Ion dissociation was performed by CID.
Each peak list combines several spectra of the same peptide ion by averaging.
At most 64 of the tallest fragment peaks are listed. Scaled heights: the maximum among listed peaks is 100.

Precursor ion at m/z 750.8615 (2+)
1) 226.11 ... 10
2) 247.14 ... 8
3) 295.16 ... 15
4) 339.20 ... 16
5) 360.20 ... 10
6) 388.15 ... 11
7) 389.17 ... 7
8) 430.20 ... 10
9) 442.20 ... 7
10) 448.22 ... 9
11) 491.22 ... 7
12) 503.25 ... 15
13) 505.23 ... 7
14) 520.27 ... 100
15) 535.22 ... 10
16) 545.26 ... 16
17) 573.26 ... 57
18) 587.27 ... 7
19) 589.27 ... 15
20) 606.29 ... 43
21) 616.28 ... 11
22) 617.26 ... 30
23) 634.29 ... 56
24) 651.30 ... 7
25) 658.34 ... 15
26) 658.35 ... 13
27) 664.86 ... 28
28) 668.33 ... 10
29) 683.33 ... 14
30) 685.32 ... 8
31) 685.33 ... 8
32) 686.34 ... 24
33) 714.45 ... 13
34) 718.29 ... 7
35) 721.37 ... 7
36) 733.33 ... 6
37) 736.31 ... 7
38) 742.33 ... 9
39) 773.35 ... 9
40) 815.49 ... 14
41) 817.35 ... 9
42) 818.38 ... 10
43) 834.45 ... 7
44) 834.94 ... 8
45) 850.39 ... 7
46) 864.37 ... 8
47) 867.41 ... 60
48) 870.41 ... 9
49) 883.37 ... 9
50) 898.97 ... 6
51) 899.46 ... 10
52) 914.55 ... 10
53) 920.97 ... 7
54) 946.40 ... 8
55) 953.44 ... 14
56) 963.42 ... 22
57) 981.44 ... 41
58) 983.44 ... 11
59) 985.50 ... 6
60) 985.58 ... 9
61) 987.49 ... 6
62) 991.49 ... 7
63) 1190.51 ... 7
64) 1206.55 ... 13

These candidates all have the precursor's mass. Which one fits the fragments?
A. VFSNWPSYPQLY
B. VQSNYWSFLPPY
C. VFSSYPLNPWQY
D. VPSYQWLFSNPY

A, sequence VFSNWPSYPQLY. The b and y ions that match come to 10 for A, 0 for B, 1 for C and 0 for D.

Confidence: very high
Fragment ions: y2 = 295.16; y4 = 520.27; y5 = 683.33; y7 = 867.41; b2 = 247.14; b4 = 448.22; b5 = 634.29; b7 = 818.38; b8 = 981.44; b10 = 1206.55; y4-17 = 503.25; y7-17 = 850.39; b4-18 = 430.20; b5-18 = 616.28; b5-17 = 617.26; b8-18 = 963.42; a5 = 606.29; a8 = 953.44; prec-17^2 = 742.33; int. PQ = 226.11; int. PQL = 339.20; int. SNW = 388.15; int. YPQ = 389.17; int. FSNW = 535.22; int. PSYPQ = 573.26; int. PSYPQL = 686.34